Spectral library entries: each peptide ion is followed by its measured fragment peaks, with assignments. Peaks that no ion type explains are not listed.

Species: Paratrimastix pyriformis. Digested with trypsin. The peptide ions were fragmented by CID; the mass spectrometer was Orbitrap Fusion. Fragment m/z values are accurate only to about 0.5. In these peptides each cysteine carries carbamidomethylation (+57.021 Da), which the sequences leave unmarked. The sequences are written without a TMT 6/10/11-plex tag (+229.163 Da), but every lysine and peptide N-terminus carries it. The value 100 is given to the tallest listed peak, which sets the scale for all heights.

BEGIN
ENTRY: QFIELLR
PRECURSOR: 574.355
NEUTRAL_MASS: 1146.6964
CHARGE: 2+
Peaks
175.1   20 y1
271.2   7 y2-NH3
330.3   9 a1
358.2   20 b1
359.1   3 b1 iso1
384.3   6 y3-NH3
401.3   50 y3
477.3   3 a2
505.3   17 b2
513.4   4 y4-NH3
530.2   9 y4
565.6   37 parent-H2O 2+
590.4   3 a3
618.4   21 b3
643.4   11 y5
747.4   100 b4
748.5   7 b4 iso1
790.5   38 y6
832.5   3 a5
860.5   65 b5
861.6   5 b5 iso1
973.5   38 b6
974.4   4 b6 iso1
END
Match probability: 99%

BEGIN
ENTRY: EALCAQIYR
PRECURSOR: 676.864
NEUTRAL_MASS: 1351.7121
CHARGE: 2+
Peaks
321.3   21 y2-NH3
331.3   21 a1
338.2   9 y2
359.2   41 b1
360.2   6 b1 iso1
402.3   8 a2
430.2   41 b2
434.3   7 y3-NH3
451.5   12 y3
515.4   9 a3
543.3   42 b3
544.2   4 b3 iso1
579.4   8 y4
650.3   19 y5
668.0   48 parent-H2O 2+
703.3   37 b4
774.4   25 b5
810.3   38 y6
811.3   5 y6 iso1
874.5   7 a6
902.6   100 b6
923.6   43 y7
987.6   4 a7
994.7   92 y8
998.6   4 b7-NH3
1015.6   68 b7
1178.7   31 b8
1179.7   5 b8 iso1
END
Match probability: 99%